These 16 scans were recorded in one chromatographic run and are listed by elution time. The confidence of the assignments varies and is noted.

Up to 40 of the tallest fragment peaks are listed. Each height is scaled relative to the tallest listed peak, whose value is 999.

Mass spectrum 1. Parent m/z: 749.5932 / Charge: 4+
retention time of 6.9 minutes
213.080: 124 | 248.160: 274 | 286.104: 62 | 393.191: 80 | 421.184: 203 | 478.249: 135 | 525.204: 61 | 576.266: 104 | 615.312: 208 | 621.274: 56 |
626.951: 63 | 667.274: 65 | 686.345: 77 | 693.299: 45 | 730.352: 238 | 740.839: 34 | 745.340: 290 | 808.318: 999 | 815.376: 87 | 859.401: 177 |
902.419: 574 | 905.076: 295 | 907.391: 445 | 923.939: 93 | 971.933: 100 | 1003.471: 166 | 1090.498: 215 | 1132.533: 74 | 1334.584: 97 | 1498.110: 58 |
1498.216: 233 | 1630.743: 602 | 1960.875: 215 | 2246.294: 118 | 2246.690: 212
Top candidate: (+26)-DAAHSNADVKDNTPAKDESTSEAHTETK
Probability: 0.85
Calculated mass: 2994.3439 Da
Fragment ions:
y2	248.160
b4	421.184
y4	478.249
y5	615.312
y6	686.345
b7	693.299
precursor-NH3^4	745.340
b8	808.318
y7	815.376
y8	902.419
b9	907.391
y18-H2O^2	971.933
y9	1003.471
y10	1090.498
y12	1334.584
y15	1630.743
y18	1960.875

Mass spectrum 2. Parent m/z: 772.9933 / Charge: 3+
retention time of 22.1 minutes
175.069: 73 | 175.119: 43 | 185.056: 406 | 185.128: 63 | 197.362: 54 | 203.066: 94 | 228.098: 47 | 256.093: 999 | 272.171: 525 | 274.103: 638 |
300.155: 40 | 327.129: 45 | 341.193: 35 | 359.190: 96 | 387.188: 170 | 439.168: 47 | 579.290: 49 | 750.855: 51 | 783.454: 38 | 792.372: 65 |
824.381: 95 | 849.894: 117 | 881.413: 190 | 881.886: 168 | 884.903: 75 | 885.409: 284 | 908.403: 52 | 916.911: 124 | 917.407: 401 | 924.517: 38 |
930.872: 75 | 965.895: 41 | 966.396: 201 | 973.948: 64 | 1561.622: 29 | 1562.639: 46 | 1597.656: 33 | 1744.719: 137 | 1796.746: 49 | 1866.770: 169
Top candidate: DSAIADM(ox)EVDEEDGTRKS(ph)PR
Probability: 0.90
Calculated mass: 2315.9577 Da
Fragment ions:
a2	175.069
y1	175.119
b2-H2O	185.056
internal AI	185.128
b2	203.066
b3-H2O	256.093
y2	272.171
b3	274.103
internal IAD	300.155
y3-H3PO4	341.193
a4	359.190
b4	387.188
y3	439.168
y7-H3PO4	783.454
y16-H3PO4^2	916.911
y16^2	965.895
y14	1744.719

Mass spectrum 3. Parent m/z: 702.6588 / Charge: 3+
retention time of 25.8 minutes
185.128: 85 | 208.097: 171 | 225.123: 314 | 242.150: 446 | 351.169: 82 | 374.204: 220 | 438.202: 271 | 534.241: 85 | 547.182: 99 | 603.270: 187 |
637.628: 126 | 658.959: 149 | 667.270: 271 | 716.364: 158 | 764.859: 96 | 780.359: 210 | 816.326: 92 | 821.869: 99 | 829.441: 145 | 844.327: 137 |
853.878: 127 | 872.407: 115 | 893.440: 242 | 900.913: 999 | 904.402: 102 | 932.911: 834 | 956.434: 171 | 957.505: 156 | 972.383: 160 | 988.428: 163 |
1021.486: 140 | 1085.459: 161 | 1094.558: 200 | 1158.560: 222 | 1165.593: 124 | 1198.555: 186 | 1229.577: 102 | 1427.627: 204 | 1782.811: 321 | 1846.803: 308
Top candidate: LQGTNM(diox)EAAHQLINDSGM(ox)K
Probability: 0.85
Calculated mass: 2104.9518 Da
Fragment ions:
b2-NH3	225.123
b2	242.150
y3	351.169
y4-CH4SO	374.204
y4	438.202
y16^3	603.270
y6	667.270
y7	780.359
y8-CH4SO	829.441
y15^2	853.878
y16-CH4SO^2	872.407
y8	893.440
y17-CH4SO^2	900.913
y16^2	904.402
y17^2	932.911
y9-CH4SO	957.505
y18-NH3^2	988.428
b10	1085.459
y10-CH4SO	1094.558
y10	1158.560
y11-CH4SO	1165.593
y17-H2O	1846.803

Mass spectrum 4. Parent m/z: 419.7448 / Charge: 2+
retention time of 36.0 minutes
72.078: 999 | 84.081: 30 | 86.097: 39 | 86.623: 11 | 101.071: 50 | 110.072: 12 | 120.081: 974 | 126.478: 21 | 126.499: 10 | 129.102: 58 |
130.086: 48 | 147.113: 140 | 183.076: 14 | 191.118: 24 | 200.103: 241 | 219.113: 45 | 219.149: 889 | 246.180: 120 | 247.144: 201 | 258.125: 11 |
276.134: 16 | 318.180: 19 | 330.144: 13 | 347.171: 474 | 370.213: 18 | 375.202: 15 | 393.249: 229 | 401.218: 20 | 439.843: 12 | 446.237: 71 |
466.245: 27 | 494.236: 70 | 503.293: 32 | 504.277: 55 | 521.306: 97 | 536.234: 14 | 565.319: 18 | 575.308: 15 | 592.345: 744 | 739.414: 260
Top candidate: VFAQFVK
Probability: 0.99
Calculated mass: 837.4749 Da
Fragment ions:
imm(K-NH3)	84.081
imm(Q)	101.071
imm(F)	120.081
y1-H2O	129.102
y1-NH3	130.086
y1	147.113
internal FA-CO	191.118
internal AQ	200.103
internal FA	219.113
a2	219.149
y2	246.180
b2	247.144
internal QF	276.134
b3	318.180
internal FAQ	347.171
y6^2	370.213
internal QFV	375.202
y3	393.249
b4	446.237
internal FAQF	494.236
y4-H2O	503.293
y4-NH3	504.277
y4	521.306
y5	592.345
y6	739.414

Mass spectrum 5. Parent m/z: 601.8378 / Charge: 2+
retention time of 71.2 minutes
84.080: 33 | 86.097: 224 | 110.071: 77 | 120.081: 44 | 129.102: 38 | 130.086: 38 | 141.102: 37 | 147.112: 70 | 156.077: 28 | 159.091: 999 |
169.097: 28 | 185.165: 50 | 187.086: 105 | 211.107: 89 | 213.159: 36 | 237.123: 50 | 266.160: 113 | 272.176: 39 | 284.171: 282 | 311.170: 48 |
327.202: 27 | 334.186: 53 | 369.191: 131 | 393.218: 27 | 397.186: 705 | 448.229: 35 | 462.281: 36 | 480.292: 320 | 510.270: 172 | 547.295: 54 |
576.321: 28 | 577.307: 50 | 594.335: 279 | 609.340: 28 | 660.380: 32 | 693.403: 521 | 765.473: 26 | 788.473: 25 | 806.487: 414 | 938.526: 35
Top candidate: IN(-nh3)WIVNPVHK
Probability: 0.75
Fragment ions:
imm(K-NH3)	84.080
imm(L/I)	86.097
imm(H)	110.071
y1-H2O	129.102
y1-NH3	130.086
y1	147.112
imm(W)	159.091
internal IV-CO	185.165
b2	211.107
internal IV	213.159
y2-H2O	266.160
y2	284.171
internal VNP	311.170
internal IVN	327.202
internal PVH	334.186
a3	369.191
b3	397.186
internal NPVH	448.229
y4-H2O	462.281
y4	480.292
b4	510.270
y5-NH3	577.307
y5	594.335
b5	609.340
y6	693.403
y7	806.487

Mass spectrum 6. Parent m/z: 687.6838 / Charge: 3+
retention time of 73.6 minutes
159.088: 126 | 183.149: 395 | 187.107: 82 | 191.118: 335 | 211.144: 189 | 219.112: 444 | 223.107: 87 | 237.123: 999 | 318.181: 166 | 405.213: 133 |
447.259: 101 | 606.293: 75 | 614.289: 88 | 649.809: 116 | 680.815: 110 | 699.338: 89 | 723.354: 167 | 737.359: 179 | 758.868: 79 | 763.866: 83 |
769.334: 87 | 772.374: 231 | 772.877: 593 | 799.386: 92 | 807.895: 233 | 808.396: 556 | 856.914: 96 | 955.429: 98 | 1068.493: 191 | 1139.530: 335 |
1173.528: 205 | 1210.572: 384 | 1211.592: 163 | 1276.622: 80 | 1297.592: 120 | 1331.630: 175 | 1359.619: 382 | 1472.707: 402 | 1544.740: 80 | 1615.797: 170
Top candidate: AFVSPPQHGHDWLAAPIFA
Probability: 0.99
Calculated mass: 2060.0268 Da
Fragment ions:
internal PI-CO	183.149
internal VS	187.107
a2	191.118
internal PI	211.144
b2	219.112
y2	237.123
b3	318.181
b4	405.213
y4	447.259
y13-NH3^2	723.354
b14-NH3^2	763.866
b14^2	772.374
b15-NH3^2	799.386
b15^2	807.895
a12	1331.630
b12	1359.619
b13	1472.707

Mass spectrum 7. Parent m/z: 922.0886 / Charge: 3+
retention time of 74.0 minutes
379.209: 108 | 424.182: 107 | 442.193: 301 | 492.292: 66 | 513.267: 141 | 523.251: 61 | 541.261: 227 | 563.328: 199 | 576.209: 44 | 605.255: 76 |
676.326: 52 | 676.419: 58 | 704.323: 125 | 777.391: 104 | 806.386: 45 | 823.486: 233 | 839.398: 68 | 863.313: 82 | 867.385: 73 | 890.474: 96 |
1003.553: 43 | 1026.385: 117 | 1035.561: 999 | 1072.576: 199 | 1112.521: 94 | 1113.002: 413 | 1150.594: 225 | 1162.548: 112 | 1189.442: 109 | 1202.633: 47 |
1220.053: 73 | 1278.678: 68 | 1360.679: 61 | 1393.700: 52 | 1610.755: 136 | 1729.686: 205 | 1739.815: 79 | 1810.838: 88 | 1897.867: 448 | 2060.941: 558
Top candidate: (pyro)-ESKDVYYSAEGC(cam)DKDPDFIAIFGR
Probability: 0.70
Fragment ions:
y3	379.209
b4-H2O	424.182
b4	442.193
y4	492.292
a5	513.267
b5-H2O	523.251
b5	541.261
y5	563.328
a6	676.326
y6	676.419
b6	704.323
y7	823.486
b7	867.385
y9	1035.561
y10	1150.594
y11	1278.678
y12	1393.700
y14	1610.755
b15	1729.686
y15	1739.815
y16	1810.838
y17	1897.867
y18	2060.941

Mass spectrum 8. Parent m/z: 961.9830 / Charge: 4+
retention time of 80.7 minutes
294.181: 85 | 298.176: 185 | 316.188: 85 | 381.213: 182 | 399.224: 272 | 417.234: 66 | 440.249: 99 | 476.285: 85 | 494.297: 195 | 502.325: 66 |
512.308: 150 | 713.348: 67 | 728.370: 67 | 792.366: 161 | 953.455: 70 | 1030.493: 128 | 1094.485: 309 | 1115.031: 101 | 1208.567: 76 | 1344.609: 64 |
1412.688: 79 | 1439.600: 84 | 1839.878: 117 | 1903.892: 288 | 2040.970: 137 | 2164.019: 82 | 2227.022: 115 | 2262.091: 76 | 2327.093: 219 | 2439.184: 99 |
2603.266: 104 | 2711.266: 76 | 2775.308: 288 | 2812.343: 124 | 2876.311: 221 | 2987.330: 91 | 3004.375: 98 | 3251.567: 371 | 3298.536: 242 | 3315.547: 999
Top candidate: TLTTLPTLQTGDYIVWHPDLAYHITSNPNTM(ox)ASR via the M+1 peak
Probability: 0.90
Calculated mass: 3842.8938 Da
Fragment ions:
b3-H2O	298.176
b3	316.188
b4-H2O	399.224
b4	417.234
internal PTLQ	440.249
b5-H2O	512.308
y7-CH4SO	728.370
y7	792.366
y10-CH4SO	1030.493
y10	1094.485
y12	1344.609
y17	1903.892
y18	2040.970
y19	2227.022
y20-CH4SO	2262.091
y21	2439.184

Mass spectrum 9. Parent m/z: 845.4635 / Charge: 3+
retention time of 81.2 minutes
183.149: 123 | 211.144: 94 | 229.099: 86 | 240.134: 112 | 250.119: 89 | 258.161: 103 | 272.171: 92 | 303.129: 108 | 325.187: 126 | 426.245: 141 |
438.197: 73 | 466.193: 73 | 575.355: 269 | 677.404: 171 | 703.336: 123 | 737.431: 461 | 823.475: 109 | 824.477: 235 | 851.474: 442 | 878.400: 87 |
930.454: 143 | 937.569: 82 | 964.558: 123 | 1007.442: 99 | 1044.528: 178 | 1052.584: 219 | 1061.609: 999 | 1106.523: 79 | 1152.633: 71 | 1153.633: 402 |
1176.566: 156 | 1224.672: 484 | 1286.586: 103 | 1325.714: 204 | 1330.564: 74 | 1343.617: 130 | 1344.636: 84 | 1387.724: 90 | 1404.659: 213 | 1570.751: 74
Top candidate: EKPGALVWQSITYPINPLTPGPR
Probability: 0.90
Calculated mass: 2533.3693 Da
Fragment ions:
internal PI-CO	183.149
internal PI	211.144
b2-H2O	240.134
y2	272.171
internal PIN	325.187
y4	426.245
b7-H2O	677.404
y7	737.431
y8	851.474
y9	964.558
y10	1061.609
y11	1224.672
y12	1325.714

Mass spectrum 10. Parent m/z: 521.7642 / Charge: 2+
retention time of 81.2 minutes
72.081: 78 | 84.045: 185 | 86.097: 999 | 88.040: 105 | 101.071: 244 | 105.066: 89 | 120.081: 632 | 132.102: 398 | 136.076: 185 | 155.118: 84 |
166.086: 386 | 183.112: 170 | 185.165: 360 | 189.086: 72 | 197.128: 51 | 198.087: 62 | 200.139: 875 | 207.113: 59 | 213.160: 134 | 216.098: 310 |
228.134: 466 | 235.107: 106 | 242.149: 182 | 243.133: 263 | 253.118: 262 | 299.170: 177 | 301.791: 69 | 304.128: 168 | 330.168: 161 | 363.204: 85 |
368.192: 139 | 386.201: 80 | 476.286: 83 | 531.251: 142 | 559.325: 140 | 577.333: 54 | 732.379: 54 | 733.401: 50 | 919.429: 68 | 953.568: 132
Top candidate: NLASYFSQL
Probability: 0.98
Calculated mass: 1041.5131 Da
Fragment ions:
imm(Q-NH3)	84.045
imm(L/I)	86.097
imm(Q)	101.071
imm(F)	120.081
y1	132.102
imm(Y)	136.076
internal SQ-H2O	198.087
a2	200.139
internal FS-CO	207.113
internal SQ	216.098
b2	228.134
internal FS	235.107
y2-H2O	242.149
y2-NH3	243.133
b3	299.170
y3-NH3	330.168
b4-H2O	368.192
b4	386.201
b5-H2O	531.251

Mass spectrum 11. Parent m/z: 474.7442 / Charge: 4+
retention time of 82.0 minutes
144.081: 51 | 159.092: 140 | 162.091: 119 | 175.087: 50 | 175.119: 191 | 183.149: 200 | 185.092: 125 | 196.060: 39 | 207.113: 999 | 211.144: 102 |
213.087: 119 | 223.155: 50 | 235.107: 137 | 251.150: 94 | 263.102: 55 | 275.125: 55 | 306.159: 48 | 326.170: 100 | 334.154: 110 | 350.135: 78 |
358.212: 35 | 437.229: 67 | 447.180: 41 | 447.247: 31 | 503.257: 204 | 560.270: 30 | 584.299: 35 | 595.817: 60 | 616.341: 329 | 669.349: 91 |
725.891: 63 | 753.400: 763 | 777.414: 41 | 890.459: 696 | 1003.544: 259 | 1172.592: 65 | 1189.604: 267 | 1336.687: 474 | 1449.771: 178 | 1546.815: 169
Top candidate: SFDPLFWLHHINVDR
Probability: 0.99
Calculated mass: 1894.9479 Da
Fragment ions:
imm(W)	159.092
y1	175.119
internal PL-CO	183.149
internal DP-CO	185.092
a2	207.113
internal PL	211.144
internal DP	213.087
internal LH-CO	223.155
b2	235.107
internal LH	251.150
internal FD	263.102
internal HH	275.125
internal FW-CO	306.159
internal DPL	326.170
internal FW	334.154
b3	350.135
internal PLF	358.212
internal WLH	437.229
y4	503.257
b5	560.270
internal FWLH	584.299
y5	616.341
y6	753.400
y7	890.459
y8	1003.544
y9-NH3	1172.592
y10	1336.687
y11	1449.771
y12	1546.815

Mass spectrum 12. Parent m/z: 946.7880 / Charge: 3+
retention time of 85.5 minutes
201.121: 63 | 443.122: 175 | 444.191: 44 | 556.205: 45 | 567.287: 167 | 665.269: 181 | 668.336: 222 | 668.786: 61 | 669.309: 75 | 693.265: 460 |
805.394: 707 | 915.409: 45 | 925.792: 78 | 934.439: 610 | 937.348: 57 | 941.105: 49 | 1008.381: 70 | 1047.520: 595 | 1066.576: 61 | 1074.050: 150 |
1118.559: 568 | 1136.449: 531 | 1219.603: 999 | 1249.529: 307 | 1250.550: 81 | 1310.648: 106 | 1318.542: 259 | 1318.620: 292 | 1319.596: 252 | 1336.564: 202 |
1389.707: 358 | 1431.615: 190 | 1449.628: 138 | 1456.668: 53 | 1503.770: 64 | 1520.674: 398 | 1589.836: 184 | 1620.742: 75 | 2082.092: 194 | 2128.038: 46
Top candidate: C(pyrocam)PSDLHPM(ox)AQLSLAVTALEHTSSFAR
Probability: 0.70
Fragment ions:
b4	443.122
internal PM(ox)AQ	444.191
b5	556.205
y5	567.287
a6	665.269
y6	668.336
b12^2	668.786
b6	693.265
y7	805.394
y8	934.439
b8	937.348
precursor-NH3^3	941.105
b9	1008.381
y9	1047.520
y10	1118.559
b10	1136.449
y11	1219.603
b11	1249.529
b12-H2O	1318.542
b12	1336.564
y13	1389.707
b14	1520.674
y15	1589.836
y20-CH4SO	2082.092

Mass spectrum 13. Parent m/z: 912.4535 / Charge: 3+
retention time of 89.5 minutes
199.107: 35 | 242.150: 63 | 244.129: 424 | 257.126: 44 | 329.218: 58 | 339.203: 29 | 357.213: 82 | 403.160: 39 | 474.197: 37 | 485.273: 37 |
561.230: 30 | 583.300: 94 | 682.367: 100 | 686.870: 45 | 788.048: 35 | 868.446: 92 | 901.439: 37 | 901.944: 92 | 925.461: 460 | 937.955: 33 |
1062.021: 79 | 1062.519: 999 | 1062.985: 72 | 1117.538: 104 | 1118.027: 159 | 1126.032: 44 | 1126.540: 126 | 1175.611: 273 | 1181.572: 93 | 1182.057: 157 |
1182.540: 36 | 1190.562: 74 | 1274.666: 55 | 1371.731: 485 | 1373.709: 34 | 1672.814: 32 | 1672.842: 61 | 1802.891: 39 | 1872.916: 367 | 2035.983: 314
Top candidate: TAALQQSYAEN(-nh3)GFPVIHGWVFNFR
Probability: 0.70
Fragment ions:
internal LQ	242.150
b3	244.129
internal QQ	257.126
a4	329.218
b4-H2O	339.203
b4	357.213
b5	485.273
y4	583.300
y5	682.367
y6	868.446
y15^2	901.439
y7	925.461
y18^2	1062.021
y8	1062.519
y19-NH3^2	1117.538
y19^2	1126.032
y9	1175.611
y20-NH3^2	1181.572
y10	1274.666
y11	1371.731
y14	1672.842
y16	1872.916
y17	2035.983

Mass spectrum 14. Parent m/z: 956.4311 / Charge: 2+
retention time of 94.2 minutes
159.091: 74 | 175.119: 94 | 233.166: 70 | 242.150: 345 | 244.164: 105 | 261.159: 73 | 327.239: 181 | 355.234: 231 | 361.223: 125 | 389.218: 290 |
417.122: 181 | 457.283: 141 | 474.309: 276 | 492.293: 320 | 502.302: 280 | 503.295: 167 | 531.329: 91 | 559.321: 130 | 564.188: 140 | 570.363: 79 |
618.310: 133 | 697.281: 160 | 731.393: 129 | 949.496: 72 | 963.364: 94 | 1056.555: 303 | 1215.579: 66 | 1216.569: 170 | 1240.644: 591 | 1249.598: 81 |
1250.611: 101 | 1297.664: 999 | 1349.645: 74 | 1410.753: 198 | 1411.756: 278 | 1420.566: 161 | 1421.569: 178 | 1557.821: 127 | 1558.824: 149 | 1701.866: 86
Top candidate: C(pyrocam)SWFVDNAAVEGVSYPK
Probability: 0.40
Fragment ions:
imm(W)	159.091
y2	244.164
y3-H2O	389.218
b3	417.122
b4	564.188
y9	949.496
b8	963.364
y12	1249.598
y12 13C	1250.611

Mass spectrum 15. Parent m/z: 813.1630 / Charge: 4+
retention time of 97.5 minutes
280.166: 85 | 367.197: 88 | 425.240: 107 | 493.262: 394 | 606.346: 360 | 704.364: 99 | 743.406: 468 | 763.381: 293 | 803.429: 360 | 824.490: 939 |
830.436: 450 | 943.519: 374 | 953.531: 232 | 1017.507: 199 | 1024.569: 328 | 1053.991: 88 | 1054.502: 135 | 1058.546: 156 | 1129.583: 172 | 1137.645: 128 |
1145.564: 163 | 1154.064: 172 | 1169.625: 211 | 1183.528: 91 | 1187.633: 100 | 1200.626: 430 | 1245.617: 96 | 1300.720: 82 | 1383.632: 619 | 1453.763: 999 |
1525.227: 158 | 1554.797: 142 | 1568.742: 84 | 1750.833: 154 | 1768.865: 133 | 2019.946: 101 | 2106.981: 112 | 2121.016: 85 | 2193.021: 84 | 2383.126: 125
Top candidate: LSPLVDELSLYDVVNTPGVAADLSHISSTAK, carrying a calcium ion in place of two protons (+37.947 Da) at an undetermined site
Probability: 0.90
Fragment ions:
b3-H2O	280.166
internal PLVD	425.240
y5	493.262
y6	606.346
y7	743.406
y8	830.436
y9	943.519
y10	1058.546
y11	1129.583
y12	1200.626
b12	1383.632
y15	1453.763
y29^2	1525.227
y16	1554.797
y30^2	1568.742
y20	2019.946
b20	2121.016
y23	2383.126

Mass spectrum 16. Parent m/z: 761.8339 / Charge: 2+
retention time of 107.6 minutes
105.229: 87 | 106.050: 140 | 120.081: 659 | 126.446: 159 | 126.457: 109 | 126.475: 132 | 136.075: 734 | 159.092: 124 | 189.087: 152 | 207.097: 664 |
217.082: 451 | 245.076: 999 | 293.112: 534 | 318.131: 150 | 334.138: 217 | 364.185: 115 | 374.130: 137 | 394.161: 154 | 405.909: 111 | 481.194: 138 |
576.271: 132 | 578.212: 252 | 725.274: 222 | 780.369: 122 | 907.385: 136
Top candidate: DEFDAFVSLYETS
Probability: 0.90
Calculated mass: 1521.6511 Da
Fragment ions:
y1	106.050
imm(F)	120.081
imm(Y)	136.075
y2-H2O	189.087
y2	207.097
a2	217.082
b2	245.076
internal YE	293.112
y3-H2O	318.131
internal FDA	334.138
internal SLY	364.185
b3-H2O	374.130
internal YET	394.161
y4-H2O	481.194
b5	578.212
b6	725.274
y7-H2O	780.369

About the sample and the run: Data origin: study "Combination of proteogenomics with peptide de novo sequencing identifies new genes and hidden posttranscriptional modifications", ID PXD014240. The sample under study is from Sordaria macrospora. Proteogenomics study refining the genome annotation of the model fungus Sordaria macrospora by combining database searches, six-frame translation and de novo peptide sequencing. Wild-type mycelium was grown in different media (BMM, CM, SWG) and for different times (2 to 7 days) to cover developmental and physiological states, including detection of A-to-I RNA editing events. Sample details: strain: R19027 (wild type); genotype: wild type; genome: PRJNA391581; material: mycelium; time: 7 days; medium: BMM liquid medium; method: trypsin digestion, pH 8. The proteins were cleaved with trypsin.